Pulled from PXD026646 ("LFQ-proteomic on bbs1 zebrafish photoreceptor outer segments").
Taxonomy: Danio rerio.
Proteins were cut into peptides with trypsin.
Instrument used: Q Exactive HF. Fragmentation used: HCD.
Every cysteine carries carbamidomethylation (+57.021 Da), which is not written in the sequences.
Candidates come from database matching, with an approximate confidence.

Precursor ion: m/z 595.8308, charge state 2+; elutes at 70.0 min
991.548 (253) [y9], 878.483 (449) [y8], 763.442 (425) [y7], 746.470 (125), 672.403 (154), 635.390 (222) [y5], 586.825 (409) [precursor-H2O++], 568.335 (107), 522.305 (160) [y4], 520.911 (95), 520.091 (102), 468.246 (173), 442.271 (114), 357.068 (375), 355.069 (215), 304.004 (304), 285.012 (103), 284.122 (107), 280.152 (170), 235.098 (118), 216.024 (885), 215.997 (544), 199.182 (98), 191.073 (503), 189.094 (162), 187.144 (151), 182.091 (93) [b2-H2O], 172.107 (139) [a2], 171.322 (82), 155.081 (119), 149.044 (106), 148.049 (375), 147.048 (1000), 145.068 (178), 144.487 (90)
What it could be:
1. QALDGALALYR: 0.99
Mods: none; Formula: C53H87N15O16; Bonds covered: 5 of 10; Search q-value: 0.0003; Source protein: Spectrin beta chain (sptbn2, A0AB32TRJ9); Neutral mass: 1189.647 Da; Residues the ladder does not order: Q1-A2, G5-A6, A8-R11